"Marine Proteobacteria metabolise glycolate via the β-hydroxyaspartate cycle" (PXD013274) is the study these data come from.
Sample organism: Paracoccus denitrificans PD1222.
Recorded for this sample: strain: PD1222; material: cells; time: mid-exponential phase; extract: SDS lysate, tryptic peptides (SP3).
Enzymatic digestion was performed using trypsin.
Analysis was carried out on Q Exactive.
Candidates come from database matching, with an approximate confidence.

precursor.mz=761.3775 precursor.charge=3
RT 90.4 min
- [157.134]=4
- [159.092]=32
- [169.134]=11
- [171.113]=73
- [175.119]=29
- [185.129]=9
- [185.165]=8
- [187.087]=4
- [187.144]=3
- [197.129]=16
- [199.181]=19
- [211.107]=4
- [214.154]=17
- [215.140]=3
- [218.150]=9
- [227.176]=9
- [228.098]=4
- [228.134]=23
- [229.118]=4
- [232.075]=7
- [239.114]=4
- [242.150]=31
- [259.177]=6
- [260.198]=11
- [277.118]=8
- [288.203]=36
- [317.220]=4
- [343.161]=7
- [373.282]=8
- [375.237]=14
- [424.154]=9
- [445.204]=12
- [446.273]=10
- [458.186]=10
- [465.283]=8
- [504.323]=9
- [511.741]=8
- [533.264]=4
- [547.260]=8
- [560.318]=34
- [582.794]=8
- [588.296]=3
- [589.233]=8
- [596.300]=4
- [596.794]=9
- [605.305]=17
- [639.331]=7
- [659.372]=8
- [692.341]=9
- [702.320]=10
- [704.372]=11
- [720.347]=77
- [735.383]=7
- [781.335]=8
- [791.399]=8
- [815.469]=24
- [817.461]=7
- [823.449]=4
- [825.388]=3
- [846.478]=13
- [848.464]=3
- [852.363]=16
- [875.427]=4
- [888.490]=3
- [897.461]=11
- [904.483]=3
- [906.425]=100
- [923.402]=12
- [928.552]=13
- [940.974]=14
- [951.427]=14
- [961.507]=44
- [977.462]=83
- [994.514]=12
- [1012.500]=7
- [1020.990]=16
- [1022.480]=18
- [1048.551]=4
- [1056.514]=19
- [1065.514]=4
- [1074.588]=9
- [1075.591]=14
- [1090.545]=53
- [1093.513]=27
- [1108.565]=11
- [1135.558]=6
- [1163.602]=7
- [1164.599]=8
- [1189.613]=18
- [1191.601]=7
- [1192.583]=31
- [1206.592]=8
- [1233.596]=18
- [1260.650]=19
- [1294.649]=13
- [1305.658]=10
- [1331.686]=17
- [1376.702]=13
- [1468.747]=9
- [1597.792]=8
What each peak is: internal LA-CO at 157.134, Imm-W at 159.092, internal PV-CO at 169.134, b2 at 171.113, y1 at 175.119, internal LA at 185.129, internal PV at 197.129, internal VE-H2O at 211.107, a3 at 214.154, internal VE at 229.118, internal AC(+57.02) at 232.075, b3 at 242.150, y2 at 288.203, y3 at 375.237, y7-NH3^2+ at 445.204, y4 at 446.273, b10^2+ at 511.741, b11^2+ at 547.260, y5 at 560.318, b12^2+ at 596.794, internal PVEHAA at 605.305, y6 at 720.347, y16^2+ at 897.461, y7 at 906.425, y17^2+ at 940.974, b9 at 951.427, y8 at 977.462, y18^2+ at 1020.990, b10 at 1022.480, y19^2+ at 1056.514, a11 at 1065.514, y9 at 1090.545, b11 at 1093.513, y10 at 1189.613, b12 at 1192.583, y11 at 1260.650, b13 at 1305.658, y12 at 1331.686, b14 at 1376.702, y13 at 1468.747, y14 at 1597.792
Match: GLAC(+57.02)SPVEHAAVLAWC(+57.02)NASLR, confident
Elemental formula: C98H156N30O29S2 | Error: +0.5 ppm | Bond coverage: 18 of 20 | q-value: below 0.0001 | Protein's organism: Paracoccus denitrificans | Stretches of unproven order: G1-L2, P6-V7
Likely interfering peptide: IITHPNFNGNTLDNDIMLIK, charge 3, m/z 761.73; its peaks: b2 at 227.176, y2 at 260.198, y3 at 373.282, b4 at 465.283, y4 at 504.323, b7 at 823.449, y7 at 846.478, y8 at 961.507, b9 at 994.514, y9 at 1074.588